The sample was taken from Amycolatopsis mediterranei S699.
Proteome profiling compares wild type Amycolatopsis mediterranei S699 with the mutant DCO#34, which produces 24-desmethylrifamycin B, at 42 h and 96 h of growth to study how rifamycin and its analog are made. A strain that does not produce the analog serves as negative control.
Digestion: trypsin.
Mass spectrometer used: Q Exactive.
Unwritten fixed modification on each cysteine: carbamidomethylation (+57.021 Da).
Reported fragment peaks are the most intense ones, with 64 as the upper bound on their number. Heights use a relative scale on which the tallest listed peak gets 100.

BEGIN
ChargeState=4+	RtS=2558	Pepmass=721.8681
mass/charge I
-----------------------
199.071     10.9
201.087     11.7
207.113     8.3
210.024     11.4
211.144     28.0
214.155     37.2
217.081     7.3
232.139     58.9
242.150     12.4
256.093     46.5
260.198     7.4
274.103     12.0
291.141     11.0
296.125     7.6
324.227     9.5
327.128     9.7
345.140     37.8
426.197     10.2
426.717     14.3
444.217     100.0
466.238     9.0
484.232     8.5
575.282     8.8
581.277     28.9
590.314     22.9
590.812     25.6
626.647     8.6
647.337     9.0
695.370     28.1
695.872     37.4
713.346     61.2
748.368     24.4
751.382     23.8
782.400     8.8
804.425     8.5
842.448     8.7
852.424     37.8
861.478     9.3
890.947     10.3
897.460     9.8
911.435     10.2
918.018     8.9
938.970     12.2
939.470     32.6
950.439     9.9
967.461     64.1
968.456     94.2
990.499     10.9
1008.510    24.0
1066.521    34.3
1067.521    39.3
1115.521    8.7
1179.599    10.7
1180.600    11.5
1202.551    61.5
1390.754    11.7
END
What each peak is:
| m/z | ion |
|---|---|
| 199.071 | int(SE-H2O) |
| 201.087 | int(EA) |
| 211.144 | int(PL) |
| 217.081 | int(SE) |
| 232.139 | y2 |
| 256.093 | b3-H2O |
| 274.103 | b3 |
| 291.141 | y5++ |
| 324.227 | int(PLL) |
| 327.128 | b4-H2O |
| 345.140 | b4 |
| 426.197 | b5-H2O |
| 426.717 | y8++ |
| 444.217 | b5 |
| 466.238 | int(LHSQ) |
| 484.232 | y9++ |
| 581.277 | y5 |
| 590.314 | y11++ |
| 590.812 | y11++ 13C |
| 695.370 | y13++ |
| 695.872 | y13++ 13C |
| 748.368 | b15++ |
| 751.382 | y7 |
| 782.400 | y15++ |
| 852.424 | y8 |
| 938.970 | y18++ |
| 950.439 | y9-NH3 |
| 967.461 | y9 |
| 990.499 | b10-H2O |
| 1008.510 | b10 |
| 1066.521 | y10 |
| 1067.521 | b21++ |
| 1179.599 | y11 |
| 1180.600 | y11 13C |
Potential peptides:
  GSEAVVLHSQPSESSPLLVDTGLHPDGR, 90%
Chemical formula: C123H198N36O44 | Calculated mass: 2883.4363 Da | Error: +2.4 ppm | Protein's organism: Amycolatopsis mediterranei | Residues the ladder does not order: G1-E3, V6-Q10, P11-E13, P16-L17, G22-L23, H24-D26, G27-R28